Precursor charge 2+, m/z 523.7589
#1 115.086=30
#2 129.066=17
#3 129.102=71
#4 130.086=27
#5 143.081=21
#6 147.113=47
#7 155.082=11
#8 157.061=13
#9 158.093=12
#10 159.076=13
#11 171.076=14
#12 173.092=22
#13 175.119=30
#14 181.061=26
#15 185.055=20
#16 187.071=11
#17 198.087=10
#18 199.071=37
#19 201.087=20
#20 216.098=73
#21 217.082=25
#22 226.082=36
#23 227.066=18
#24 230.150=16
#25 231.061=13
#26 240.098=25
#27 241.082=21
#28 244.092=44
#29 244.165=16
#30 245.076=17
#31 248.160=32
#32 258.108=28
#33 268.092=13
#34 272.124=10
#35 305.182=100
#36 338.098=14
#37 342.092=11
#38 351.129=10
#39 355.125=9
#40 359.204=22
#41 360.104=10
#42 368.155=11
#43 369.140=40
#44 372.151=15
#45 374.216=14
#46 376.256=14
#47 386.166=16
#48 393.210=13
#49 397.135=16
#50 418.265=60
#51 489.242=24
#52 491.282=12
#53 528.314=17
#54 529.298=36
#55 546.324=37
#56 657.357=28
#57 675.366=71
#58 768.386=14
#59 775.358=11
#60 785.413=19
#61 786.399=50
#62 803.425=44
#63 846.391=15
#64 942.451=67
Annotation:
y1 +K 147.113
y2 +T 248.160
y3 +G 305.182
y4 +L 418.265
y5 +Q 546.324
y6 +E 675.366
y7 +Q 803.425
b2 +NE 244.092
b3 +Q 372.151
y1-H2O 129.102
y1-NH3 130.086
y2-H2O 230.150
y5-H2O 528.314
y5-NH3 529.298
y6-H2O 657.357
y7-H2O 785.413
y7-NH3 786.399
y7-H2O 2+ 393.210
b2-H2O 226.082
b2-NH3 227.066
b3-NH3 355.125
a2 216.098
internal-GT 159.076
internal-EQ-H2O 240.098
internal-EQ 258.108
internal-QEQ-H2O 368.155
internal-QEQ 386.166
Matches: {"NEQEQLGTK": "99%"}
Modifications: none; Error: -0.7 ppm; Explained intensity: 58%; Protein match: T-cell surface glycoprotein CD1c (CD1C, P29017); Position in protein: 242-250; Measured neutral mass: 1045.503 Da; Residues the ladder does not order: N1-E2

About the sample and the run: The sample analysed here came from Homo sapiens. Recorded for this sample: clinical group: histologically normal; time: adult; material: B cells; extract: basic reversed-phase peptide fractionation; method: basic reversed-phase fractionation, LTQ Orbitrap Elite; fraction: 08. Protease for the digest: trypsin. Fragmentation was carried out by HCD.